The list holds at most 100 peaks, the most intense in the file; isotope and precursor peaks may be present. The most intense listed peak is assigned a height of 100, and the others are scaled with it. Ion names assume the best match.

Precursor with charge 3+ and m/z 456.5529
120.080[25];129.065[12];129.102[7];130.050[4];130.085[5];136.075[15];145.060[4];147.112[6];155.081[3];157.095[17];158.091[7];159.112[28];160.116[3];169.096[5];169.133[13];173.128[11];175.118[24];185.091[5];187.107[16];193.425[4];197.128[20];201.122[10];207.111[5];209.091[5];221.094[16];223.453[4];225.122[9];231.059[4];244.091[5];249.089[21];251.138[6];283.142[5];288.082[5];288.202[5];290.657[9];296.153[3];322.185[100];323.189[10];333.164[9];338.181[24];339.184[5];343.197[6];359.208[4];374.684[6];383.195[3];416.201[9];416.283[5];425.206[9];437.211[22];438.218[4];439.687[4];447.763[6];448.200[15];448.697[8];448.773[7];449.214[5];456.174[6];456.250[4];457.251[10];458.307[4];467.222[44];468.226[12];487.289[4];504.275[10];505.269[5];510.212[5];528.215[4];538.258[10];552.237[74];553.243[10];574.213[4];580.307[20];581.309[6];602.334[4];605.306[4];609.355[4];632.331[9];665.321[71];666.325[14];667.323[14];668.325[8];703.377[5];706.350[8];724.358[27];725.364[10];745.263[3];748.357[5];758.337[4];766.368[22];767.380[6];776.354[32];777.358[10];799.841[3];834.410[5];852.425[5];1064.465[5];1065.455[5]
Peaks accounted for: 467.222 [y3] | 159.112 [a2] | 724.358 [y6] | 338.181 [y2] | 175.118 [y1] | 580.307 [y4] | 187.107 [b2] | 136.075 [immonium Y] | 468.226 [y3 13C] | 725.364 [y6 13C] | 290.657 [y4²⁺] | 706.350 [y6-H2O] | 158.091 [y1-NH3] | 581.309 [y4 13C] | 288.082 [int(DDG)] | 1064.465 [y10-H2O] | 834.410 [y8-H2O] | 169.096 [b2-H2O] | 852.425 [y8] | 244.091 [int(DGA)] | 449.214 [y3-H2O] | 339.184 [y2 13C] | 383.195 [b4-H2O] | 160.116 [a2 13C]
Peptide: VSVDDGAGSIEYR - 0.99
Mods: none
Matched intensity: 26%
Cleavages seen: 7 of 12
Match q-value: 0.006
Source protein: rRNA 2'-O-methyltransferase fibrillarin (fib-1, Q22053)
Protein positions: 154-166
Observed mass: 1366.637 Da
Residues the ladder does not order: V1-S2, V3-D5, G6-A7, G8-S9

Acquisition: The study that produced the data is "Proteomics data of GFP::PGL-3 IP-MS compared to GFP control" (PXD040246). The sample is from Caenorhabditis elegans. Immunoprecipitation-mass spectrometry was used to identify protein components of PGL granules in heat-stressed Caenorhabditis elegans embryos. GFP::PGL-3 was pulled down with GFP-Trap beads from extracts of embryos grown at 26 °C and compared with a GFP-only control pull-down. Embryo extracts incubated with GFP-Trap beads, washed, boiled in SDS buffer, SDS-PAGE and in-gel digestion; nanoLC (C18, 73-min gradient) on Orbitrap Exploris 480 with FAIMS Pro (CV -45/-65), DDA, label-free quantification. Sample conditions: material: embryos; treatment: heat stress (26 °C); extract: GFP-Trap immunoprecipitation. Enzymatic digestion was performed using trypsin. MS/MS on Orbitrap Exploris 480, fragmentation by HCD.